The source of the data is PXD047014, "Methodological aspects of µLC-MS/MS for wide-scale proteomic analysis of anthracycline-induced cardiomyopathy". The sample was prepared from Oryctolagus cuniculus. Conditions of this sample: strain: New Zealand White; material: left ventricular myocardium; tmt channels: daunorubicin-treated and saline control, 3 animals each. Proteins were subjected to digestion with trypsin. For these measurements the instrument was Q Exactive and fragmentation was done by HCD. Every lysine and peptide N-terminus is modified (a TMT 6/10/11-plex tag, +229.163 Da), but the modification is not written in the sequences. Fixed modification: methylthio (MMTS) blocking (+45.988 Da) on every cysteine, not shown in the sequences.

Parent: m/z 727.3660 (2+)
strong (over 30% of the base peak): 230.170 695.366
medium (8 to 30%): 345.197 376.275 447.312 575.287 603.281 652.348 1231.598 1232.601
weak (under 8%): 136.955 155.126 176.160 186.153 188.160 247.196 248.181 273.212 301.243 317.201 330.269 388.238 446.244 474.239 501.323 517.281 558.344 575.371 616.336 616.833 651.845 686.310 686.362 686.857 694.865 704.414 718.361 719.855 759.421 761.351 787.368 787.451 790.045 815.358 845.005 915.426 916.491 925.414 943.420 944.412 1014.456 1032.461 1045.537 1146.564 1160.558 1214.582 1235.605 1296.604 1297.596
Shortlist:
  DEEM[+15.9949]EQAK (confidence 99%)
Molecular formula: C54[13C]8H102N12[15N]2O23S
Calculated mass: 1452.7172 Da
Precursor error: +0.2 ppm
Bond coverage: 7 of 7
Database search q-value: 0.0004
Protein match: Myosin-7 (MYH7, G1TW48)
Peak annotations: intact tag = 230.170, a1 = 317.201, b1 = 345.197, y1 = 376.275, a2 = 446.244, y2 = 447.312, b2 = 474.239, y3-NH3 = 558.344, a3 = 575.287, y3 = 575.371, b3 = 603.281, precursor-CH4SO++ = 695.366, y4 = 704.414, precursor-H2O++ = 718.361, y5-CH4SO = 787.451, b5-CH4SO = 815.358, y6-CH4SO = 916.491, b6-CH4SO = 943.420, b7-CH4SO = 1014.456, y7-CH4SO = 1045.537